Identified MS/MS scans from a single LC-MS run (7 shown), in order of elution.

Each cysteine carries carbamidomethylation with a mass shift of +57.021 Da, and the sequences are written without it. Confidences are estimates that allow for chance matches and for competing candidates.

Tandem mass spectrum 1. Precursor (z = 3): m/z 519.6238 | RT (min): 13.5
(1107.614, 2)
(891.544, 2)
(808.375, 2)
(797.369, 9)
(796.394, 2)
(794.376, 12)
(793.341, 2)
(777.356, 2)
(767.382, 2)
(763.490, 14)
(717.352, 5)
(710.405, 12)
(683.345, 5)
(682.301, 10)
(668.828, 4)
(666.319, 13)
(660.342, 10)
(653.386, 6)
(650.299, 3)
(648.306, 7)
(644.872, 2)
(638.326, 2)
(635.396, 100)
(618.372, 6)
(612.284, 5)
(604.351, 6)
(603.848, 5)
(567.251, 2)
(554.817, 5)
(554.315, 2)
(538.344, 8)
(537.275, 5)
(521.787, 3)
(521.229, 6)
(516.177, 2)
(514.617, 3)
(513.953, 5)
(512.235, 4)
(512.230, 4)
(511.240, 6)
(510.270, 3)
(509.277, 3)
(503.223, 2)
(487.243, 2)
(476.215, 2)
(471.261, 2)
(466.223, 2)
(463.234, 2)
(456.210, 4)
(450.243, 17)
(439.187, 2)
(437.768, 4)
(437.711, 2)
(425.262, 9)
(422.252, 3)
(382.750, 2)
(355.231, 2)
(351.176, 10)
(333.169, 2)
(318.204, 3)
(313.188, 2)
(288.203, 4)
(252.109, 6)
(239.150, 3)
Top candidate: HNVVSEQKPLHIR
Probability correct: 99%
Also possible: none
Theoretical neutral mass: 1555.8583 Da
Peak identities:
(1107.614, 2) y9
(891.544, 2) y7
(808.375, 2) unknown
(797.369, 9) unknown
(796.394, 2) unknown
(794.376, 12) b7
(793.341, 2) unknown
(777.356, 2) b7-NH3
(767.382, 2) unknown
(763.490, 14) y6
(717.352, 5) unknown
(710.405, 12) y12²⁺
(683.345, 5) unknown
(682.301, 10) unknown
(668.828, 4) unknown
(666.319, 13) b6
(660.342, 10) unknown
(653.386, 6) y11²⁺
(650.299, 3) unknown
(648.306, 7) b6-H2O
(644.872, 2) y11-NH3²⁺
(638.326, 2) a6
(635.396, 100) y5
(618.372, 6) y5-NH3
(612.284, 5) unknown
(604.351, 6) y10²⁺ 13C
(603.848, 5) y10²⁺
(567.251, 2) unknown
(554.817, 5) unknown
(554.315, 2) y9²⁺
(538.344, 8) y4
(537.275, 5) b5
(521.787, 3) unknown
(521.229, 6) unknown
(516.177, 2) unknown
(514.617, 3) unknown
(513.953, 5) p-NH3³⁺
(512.235, 4) unknown
(512.230, 4) unknown
(511.240, 6) unknown
(510.270, 3) b9²⁺
(509.277, 3) a5
(503.223, 2) unknown
(487.243, 2) unknown
(476.215, 2) unknown
(471.261, 2) unknown
(466.223, 2) unknown
(463.234, 2) unknown
(456.210, 4) unknown
(450.243, 17) b4
(439.187, 2) unknown
(437.768, 4) y7-NH3²⁺
(437.711, 2) unknown
(425.262, 9) y3
(422.252, 3) a4
(382.750, 2) unknown
(355.231, 2) unknown
(351.176, 10) b3
(333.169, 2) b3-H2O
(318.204, 3) y5²⁺
(313.188, 2) internal NVV
(288.203, 4) y2
(252.109, 6) b2
(239.150, 3) unknown

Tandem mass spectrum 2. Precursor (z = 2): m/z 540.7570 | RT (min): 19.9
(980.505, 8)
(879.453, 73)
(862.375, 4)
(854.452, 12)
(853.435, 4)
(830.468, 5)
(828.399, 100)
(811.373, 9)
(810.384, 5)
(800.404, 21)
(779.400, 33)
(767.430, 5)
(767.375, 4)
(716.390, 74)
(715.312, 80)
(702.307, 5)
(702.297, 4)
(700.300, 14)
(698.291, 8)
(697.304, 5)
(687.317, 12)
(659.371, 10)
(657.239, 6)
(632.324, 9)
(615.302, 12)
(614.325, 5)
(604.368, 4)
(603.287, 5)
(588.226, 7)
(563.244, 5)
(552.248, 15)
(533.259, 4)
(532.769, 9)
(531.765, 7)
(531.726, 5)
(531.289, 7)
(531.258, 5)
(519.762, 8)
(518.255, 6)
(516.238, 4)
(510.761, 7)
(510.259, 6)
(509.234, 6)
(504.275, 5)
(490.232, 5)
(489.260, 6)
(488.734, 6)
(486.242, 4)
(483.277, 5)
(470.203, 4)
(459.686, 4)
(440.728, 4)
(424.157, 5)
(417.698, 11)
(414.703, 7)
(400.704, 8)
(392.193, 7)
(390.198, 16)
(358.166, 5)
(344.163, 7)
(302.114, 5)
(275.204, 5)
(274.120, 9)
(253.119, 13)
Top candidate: KHGNDYIFS
Probability correct: 85%
Also possible: none
Theoretical neutral mass: 1079.5036 Da
Peak identities:
(980.505, 8) unknown
(879.453, 73) unknown
(862.375, 4) unknown
(854.452, 12) unknown
(853.435, 4) unknown
(830.468, 5) unknown
(828.399, 100) b7
(811.373, 9) b7-NH3
(810.384, 5) b7-H2O
(800.404, 21) a7
(779.400, 33) unknown
(767.430, 5) unknown
(767.375, 4) unknown
(716.390, 74) unknown
(715.312, 80) b6
(702.307, 5) unknown
(702.297, 4) unknown
(700.300, 14) unknown
(698.291, 8) b6-NH3
(697.304, 5) b6-H2O
(687.317, 12) a6
(659.371, 10) unknown
(657.239, 6) unknown
(632.324, 9) unknown
(615.302, 12) unknown
(614.325, 5) unknown
(604.368, 4) unknown
(603.287, 5) unknown
(588.226, 7) unknown
(563.244, 5) unknown
(552.248, 15) b5
(533.259, 4) unknown
(532.769, 9) unknown
(531.765, 7) unknown
(531.726, 5) unknown
(531.289, 7) unknown
(531.258, 5) unknown
(519.762, 8) unknown
(518.255, 6) unknown
(516.238, 4) unknown
(510.761, 7) unknown
(510.259, 6) unknown
(509.234, 6) unknown
(504.275, 5) unknown
(490.232, 5) unknown
(489.260, 6) unknown
(488.734, 6) unknown
(486.242, 4) unknown
(483.277, 5) unknown
(470.203, 4) unknown
(459.686, 4) unknown
(440.728, 4) unknown
(424.157, 5) internal HGND
(417.698, 11) unknown
(414.703, 7) b7²⁺
(400.704, 8) unknown
(392.193, 7) unknown
(390.198, 16) unknown
(358.166, 5) b6²⁺
(344.163, 7) unknown
(302.114, 5) unknown
(275.204, 5) unknown
(274.120, 9) unknown
(253.119, 13) y2

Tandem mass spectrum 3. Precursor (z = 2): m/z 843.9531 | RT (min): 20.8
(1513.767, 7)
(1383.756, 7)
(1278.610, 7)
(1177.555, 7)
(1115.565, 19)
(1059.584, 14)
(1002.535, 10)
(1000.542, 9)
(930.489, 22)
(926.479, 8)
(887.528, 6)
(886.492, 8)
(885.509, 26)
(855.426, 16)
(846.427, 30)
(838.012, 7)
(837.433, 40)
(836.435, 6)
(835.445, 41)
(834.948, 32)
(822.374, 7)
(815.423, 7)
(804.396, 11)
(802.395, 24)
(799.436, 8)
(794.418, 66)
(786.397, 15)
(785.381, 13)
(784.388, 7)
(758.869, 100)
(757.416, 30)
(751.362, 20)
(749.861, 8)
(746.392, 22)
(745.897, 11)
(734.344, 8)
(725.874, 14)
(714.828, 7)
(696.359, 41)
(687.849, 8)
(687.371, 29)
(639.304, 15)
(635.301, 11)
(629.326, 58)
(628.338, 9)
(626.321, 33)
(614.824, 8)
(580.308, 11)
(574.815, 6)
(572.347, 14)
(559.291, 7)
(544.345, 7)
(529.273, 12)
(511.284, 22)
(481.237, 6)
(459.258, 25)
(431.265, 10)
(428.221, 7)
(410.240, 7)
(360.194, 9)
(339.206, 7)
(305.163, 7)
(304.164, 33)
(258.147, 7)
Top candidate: VPVYLDDKKPIDER
Probability correct: 99%
Also possible: none
Theoretical neutral mass: 1685.8988 Da
Peak identities:
(1513.767, 7) unknown
(1383.756, 7) b12
(1278.610, 7) unknown
(1177.555, 7) unknown
(1115.565, 19) y9
(1059.584, 14) unknown
(1002.535, 10) unknown
(1000.542, 9) y8
(930.489, 22) b8
(926.479, 8) unknown
(887.528, 6) unknown
(886.492, 8) unknown
(885.509, 26) y7
(855.426, 16) unknown
(846.427, 30) unknown
(838.012, 7) unknown
(837.433, 40) unknown
(836.435, 6) unknown
(835.445, 41) p-NH3²⁺
(834.948, 32) p-H2O²⁺
(822.374, 7) unknown
(815.423, 7) unknown
(804.396, 11) unknown
(802.395, 24) b7
(799.436, 8) unknown
(794.418, 66) y13²⁺
(786.397, 15) unknown
(785.381, 13) unknown
(784.388, 7) b7-H2O
(758.869, 100) unknown
(757.416, 30) y6
(751.362, 20) unknown
(749.861, 8) unknown
(746.392, 22) unknown
(745.897, 11) y12²⁺
(734.344, 8) unknown
(725.874, 14) unknown
(714.828, 7) unknown
(696.359, 41) y11²⁺
(687.849, 8) y11-NH3²⁺
(687.371, 29) b6
(639.304, 15) unknown
(635.301, 11) unknown
(629.326, 58) y5
(628.338, 9) unknown
(626.321, 33) unknown
(614.824, 8) y10²⁺
(580.308, 11) unknown
(574.815, 6) unknown
(572.347, 14) b5
(559.291, 7) unknown
(544.345, 7) a5
(529.273, 12) unknown
(511.284, 22) unknown
(481.237, 6) unknown
(459.258, 25) b4
(431.265, 10) a4
(428.221, 7) unknown
(410.240, 7) unknown
(360.194, 9) unknown
(339.206, 7) unknown
(305.163, 7) unknown
(304.164, 33) y2
(258.147, 7) unknown

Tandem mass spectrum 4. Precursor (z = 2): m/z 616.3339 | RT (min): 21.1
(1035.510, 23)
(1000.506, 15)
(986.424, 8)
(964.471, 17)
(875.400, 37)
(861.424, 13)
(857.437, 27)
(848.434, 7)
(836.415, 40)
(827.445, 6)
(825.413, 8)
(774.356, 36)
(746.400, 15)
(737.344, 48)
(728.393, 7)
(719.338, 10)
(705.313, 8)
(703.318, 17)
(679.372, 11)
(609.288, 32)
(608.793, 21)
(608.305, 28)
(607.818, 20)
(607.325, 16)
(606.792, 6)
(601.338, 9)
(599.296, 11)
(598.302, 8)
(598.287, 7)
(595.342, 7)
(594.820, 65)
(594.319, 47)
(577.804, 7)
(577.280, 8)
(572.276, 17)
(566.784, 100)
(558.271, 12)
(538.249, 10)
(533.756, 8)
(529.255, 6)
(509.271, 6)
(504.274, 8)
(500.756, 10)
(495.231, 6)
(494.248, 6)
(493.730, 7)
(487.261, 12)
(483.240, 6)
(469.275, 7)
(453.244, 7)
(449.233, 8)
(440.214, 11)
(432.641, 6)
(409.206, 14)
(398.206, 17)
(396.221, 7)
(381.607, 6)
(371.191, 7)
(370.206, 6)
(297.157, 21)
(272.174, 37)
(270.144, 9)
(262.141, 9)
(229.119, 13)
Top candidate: TIRDEIEISR
Probability correct: 90%
Also possible: none
Theoretical neutral mass: 1230.6568 Da
Peak identities:
(1035.510, 23) unknown
(1000.506, 15) y8-NH3
(986.424, 8) unknown
(964.471, 17) unknown
(875.400, 37) unknown
(861.424, 13) y7
(857.437, 27) b7
(848.434, 7) unknown
(836.415, 40) unknown
(827.445, 6) unknown
(825.413, 8) unknown
(774.356, 36) unknown
(746.400, 15) y6
(737.344, 48) unknown
(728.393, 7) b6
(719.338, 10) unknown
(705.313, 8) unknown
(703.318, 17) unknown
(679.372, 11) unknown
(609.288, 32) unknown
(608.793, 21) unknown
(608.305, 28) unknown
(607.818, 20) p-NH3²⁺
(607.325, 16) p-H2O²⁺
(606.792, 6) unknown
(601.338, 9) unknown
(599.296, 11) unknown
(598.302, 8) unknown
(598.287, 7) b5-NH3
(595.342, 7) unknown
(594.820, 65) unknown
(594.319, 47) unknown
(577.804, 7) unknown
(577.280, 8) unknown
(572.276, 17) unknown
(566.784, 100) unknown
(558.271, 12) unknown
(538.249, 10) unknown
(533.756, 8) unknown
(529.255, 6) unknown
(509.271, 6) y8²⁺
(504.274, 8) y4
(500.756, 10) y8-NH3²⁺
(495.231, 6) unknown
(494.248, 6) unknown
(493.730, 7) unknown
(487.261, 12) unknown
(483.240, 6) unknown
(469.275, 7) unknown
(453.244, 7) unknown
(449.233, 8) unknown
(440.214, 11) unknown
(432.641, 6) unknown
(409.206, 14) unknown
(398.206, 17) unknown
(396.221, 7) unknown
(381.607, 6) unknown
(371.191, 7) unknown
(370.206, 6) unknown
(297.157, 21) unknown
(272.174, 37) unknown
(270.144, 9) unknown
(262.141, 9) unknown
(229.119, 13) unknown
Likely interfering peptide: TPAQVQAEFDK, charge 2, m/z 617.31; its peaks: 262.141 (y2); 270.144 (b3); 409.206 (y3); 538.249 (y4); 609.288 (y5); 737.344 (y6); 825.413 (b8); 836.415 (y7); 964.471 (y8); 1035.510 (y9)

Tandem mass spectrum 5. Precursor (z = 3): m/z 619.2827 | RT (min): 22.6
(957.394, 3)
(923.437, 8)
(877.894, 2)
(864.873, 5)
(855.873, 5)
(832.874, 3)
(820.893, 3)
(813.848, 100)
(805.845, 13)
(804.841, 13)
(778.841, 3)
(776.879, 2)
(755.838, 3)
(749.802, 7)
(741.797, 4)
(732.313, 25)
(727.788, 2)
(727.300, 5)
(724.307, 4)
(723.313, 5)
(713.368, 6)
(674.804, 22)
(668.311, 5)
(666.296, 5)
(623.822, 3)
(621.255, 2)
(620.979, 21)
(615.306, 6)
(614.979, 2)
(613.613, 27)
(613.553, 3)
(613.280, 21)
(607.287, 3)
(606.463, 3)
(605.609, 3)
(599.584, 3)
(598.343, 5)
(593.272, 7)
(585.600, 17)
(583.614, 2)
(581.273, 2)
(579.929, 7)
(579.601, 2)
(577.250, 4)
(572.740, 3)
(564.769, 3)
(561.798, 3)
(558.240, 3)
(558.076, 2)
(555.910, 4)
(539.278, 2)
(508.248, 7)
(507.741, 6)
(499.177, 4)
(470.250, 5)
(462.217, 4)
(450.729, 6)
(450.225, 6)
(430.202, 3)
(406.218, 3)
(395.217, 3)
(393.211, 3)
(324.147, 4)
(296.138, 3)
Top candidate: TKYDYGNDWDKWHK
Probability correct: 99%
Also possible: none
Theoretical neutral mass: 1854.8325 Da
Peak identities:
(957.394, 3) b8
(923.437, 8) unknown
(877.894, 2) y13²⁺
(864.873, 5) unknown
(855.873, 5) unknown
(832.874, 3) unknown
(820.893, 3) unknown
(813.848, 100) y12²⁺
(805.845, 13) unknown
(804.841, 13) y12-H2O²⁺
(778.841, 3) unknown
(776.879, 2) unknown
(755.838, 3) unknown
(749.802, 7) unknown
(741.797, 4) unknown
(732.313, 25) y11²⁺
(727.788, 2) unknown
(727.300, 5) unknown
(724.307, 4) unknown
(723.313, 5) y11-H2O²⁺
(713.368, 6) y5
(674.804, 22) y10²⁺
(668.311, 5) unknown
(666.296, 5) y10-NH3²⁺
(623.822, 3) unknown
(621.255, 2) unknown
(620.979, 21) unknown
(615.306, 6) unknown
(614.979, 2) unknown
(613.613, 27) p-NH3³⁺
(613.553, 3) unknown
(613.280, 21) p-H2O³⁺
(607.287, 3) unknown
(606.463, 3) unknown
(605.609, 3) unknown
(599.584, 3) unknown
(598.343, 5) y4
(593.272, 7) y9²⁺
(585.600, 17) y13³⁺
(583.614, 2) unknown
(581.273, 2) unknown
(579.929, 7) unknown
(579.601, 2) unknown
(577.250, 4) unknown
(572.740, 3) unknown
(564.769, 3) y8²⁺
(561.798, 3) unknown
(558.240, 3) unknown
(558.076, 2) unknown
(555.910, 4) unknown
(539.278, 2) unknown
(508.248, 7) unknown
(507.741, 6) y7²⁺
(499.177, 4) internal YDYG
(470.250, 5) y3
(462.217, 4) unknown
(450.729, 6) y6²⁺ 13C
(450.225, 6) y6²⁺
(430.202, 3) unknown
(406.218, 3) unknown
(395.217, 3) unknown
(393.211, 3) b3
(324.147, 4) internal WH
(296.138, 3) unknown

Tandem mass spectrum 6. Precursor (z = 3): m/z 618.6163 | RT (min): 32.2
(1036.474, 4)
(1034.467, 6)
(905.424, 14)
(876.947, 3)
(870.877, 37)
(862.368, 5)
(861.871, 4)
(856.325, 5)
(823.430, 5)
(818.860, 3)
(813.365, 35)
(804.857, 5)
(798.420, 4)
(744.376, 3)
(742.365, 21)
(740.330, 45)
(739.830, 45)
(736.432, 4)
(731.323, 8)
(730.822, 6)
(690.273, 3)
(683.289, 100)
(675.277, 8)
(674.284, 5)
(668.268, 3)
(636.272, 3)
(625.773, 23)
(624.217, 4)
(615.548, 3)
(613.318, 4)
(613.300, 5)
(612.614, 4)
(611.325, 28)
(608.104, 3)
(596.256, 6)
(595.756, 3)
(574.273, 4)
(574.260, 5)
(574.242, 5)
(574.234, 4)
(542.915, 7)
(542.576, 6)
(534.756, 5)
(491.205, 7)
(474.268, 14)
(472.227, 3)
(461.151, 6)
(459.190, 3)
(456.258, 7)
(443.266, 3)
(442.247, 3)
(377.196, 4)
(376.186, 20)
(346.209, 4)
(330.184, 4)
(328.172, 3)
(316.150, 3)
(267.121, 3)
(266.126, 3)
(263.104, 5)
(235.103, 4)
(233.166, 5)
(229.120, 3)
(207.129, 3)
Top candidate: LDFIDSEEYMHQAQK
Probability correct: 99%
Also possible: none
Theoretical neutral mass: 1852.8302 Da
Peak identities:
(1036.474, 4) unknown
(1034.467, 6) y8
(905.424, 14) y7
(876.947, 3) unknown
(870.877, 37) y14²⁺
(862.368, 5) y14-NH3²⁺
(861.871, 4) y14-H2O²⁺
(856.325, 5) unknown
(823.430, 5) unknown
(818.860, 3) unknown
(813.365, 35) y13²⁺
(804.857, 5) y13-NH3²⁺
(798.420, 4) unknown
(744.376, 3) unknown
(742.365, 21) y6
(740.330, 45) y12²⁺ 13C
(739.830, 45) y12²⁺
(736.432, 4) unknown
(731.323, 8) y12-NH3²⁺
(730.822, 6) y12-H2O²⁺
(690.273, 3) unknown
(683.289, 100) y11²⁺
(675.277, 8) unknown
(674.284, 5) y11-H2O²⁺
(668.268, 3) unknown
(636.272, 3) unknown
(625.773, 23) y10²⁺
(624.217, 4) unknown
(615.548, 3) unknown
(613.318, 4) unknown
(613.300, 5) unknown
(612.614, 4) p-H2O³⁺
(611.325, 28) y5
(608.104, 3) unknown
(596.256, 6) unknown
(595.756, 3) unknown
(574.273, 4) unknown
(574.260, 5) unknown
(574.242, 5) unknown
(574.234, 4) unknown
(542.915, 7) y13³⁺ 13C
(542.576, 6) y13³⁺
(534.756, 5) unknown
(491.205, 7) unknown
(474.268, 14) y4
(472.227, 3) unknown
(461.151, 6) internal DSEE
(459.190, 3) unknown
(456.258, 7) y4-H2O
(443.266, 3) unknown
(442.247, 3) unknown
(377.196, 4) unknown
(376.186, 20) b3
(346.209, 4) y3
(330.184, 4) unknown
(328.172, 3) unknown
(316.150, 3) internal IDS
(267.121, 3) unknown
(266.126, 3) internal HQ
(263.104, 5) internal DF
(235.103, 4) unknown
(233.166, 5) unknown
(229.120, 3) b2
(207.129, 3) unknown

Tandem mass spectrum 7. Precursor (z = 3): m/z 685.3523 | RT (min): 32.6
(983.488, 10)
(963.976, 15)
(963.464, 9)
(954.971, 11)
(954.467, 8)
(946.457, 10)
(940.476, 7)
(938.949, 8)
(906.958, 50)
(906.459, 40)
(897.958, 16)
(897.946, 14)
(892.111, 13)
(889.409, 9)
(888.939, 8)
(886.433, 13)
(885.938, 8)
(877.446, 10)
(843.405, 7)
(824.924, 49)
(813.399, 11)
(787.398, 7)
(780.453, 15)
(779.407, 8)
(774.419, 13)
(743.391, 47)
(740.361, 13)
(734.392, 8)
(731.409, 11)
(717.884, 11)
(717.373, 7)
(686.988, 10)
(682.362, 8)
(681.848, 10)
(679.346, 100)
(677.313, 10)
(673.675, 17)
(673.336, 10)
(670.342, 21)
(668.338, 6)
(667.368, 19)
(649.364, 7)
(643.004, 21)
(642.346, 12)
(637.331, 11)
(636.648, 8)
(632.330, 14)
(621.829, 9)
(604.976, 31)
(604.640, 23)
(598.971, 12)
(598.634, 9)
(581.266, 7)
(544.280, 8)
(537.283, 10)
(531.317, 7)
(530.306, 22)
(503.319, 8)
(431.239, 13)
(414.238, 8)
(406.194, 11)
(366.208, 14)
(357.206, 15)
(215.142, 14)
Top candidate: EIYYKDGLYELHVFHK
Probability correct: 99%
Also possible: none
Theoretical neutral mass: 2053.0309 Da
Peak identities:
(983.488, 10) unknown
(963.976, 15) unknown
(963.464, 9) unknown
(954.971, 11) b15²⁺ 13C
(954.467, 8) b15²⁺
(946.457, 10) unknown
(940.476, 7) unknown
(938.949, 8) unknown
(906.958, 50) y14²⁺ 13C
(906.459, 40) y14²⁺
(897.958, 16) unknown
(897.946, 14) y14-NH3²⁺
(892.111, 13) unknown
(889.409, 9) unknown
(888.939, 8) unknown
(886.433, 13) b14²⁺ 13C
(885.938, 8) b14²⁺
(877.446, 10) unknown
(843.405, 7) unknown
(824.924, 49) y13²⁺
(813.399, 11) unknown
(787.398, 7) unknown
(780.453, 15) y6
(779.407, 8) unknown
(774.419, 13) unknown
(743.391, 47) y12²⁺
(740.361, 13) unknown
(734.392, 8) y12-H2O²⁺
(731.409, 11) unknown
(717.884, 11) unknown
(717.373, 7) unknown
(686.988, 10) unknown
(682.362, 8) unknown
(681.848, 10) unknown
(679.346, 100) y11²⁺
(677.313, 10) unknown
(673.675, 17) unknown
(673.336, 10) unknown
(670.342, 21) y11-H2O²⁺
(668.338, 6) unknown
(667.368, 19) y5
(649.364, 7) unknown
(643.004, 21) unknown
(642.346, 12) unknown
(637.331, 11) unknown
(636.648, 8) unknown
(632.330, 14) unknown
(621.829, 9) y10²⁺
(604.976, 31) y14³⁺ 13C
(604.640, 23) y14³⁺
(598.971, 12) unknown
(598.634, 9) unknown
(581.266, 7) unknown
(544.280, 8) unknown
(537.283, 10) unknown
(531.317, 7) unknown
(530.306, 22) y4
(503.319, 8) unknown
(431.239, 13) y3
(414.238, 8) unknown
(406.194, 11) b3
(366.208, 14) unknown
(357.206, 15) unknown
(215.142, 14) a2

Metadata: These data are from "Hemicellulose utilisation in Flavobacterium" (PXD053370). This sample is of Flavobacterium sp. F52 origin. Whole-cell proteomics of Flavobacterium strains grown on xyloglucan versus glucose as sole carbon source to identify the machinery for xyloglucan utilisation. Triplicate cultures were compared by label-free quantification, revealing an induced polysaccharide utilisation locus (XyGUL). Sample conditions: strain: DSM2064 (UW101); material: whole cells; medium: minimal A medium with xyloglucan. The sample was digested using trypsin. MS used: Orbitrap Fusion.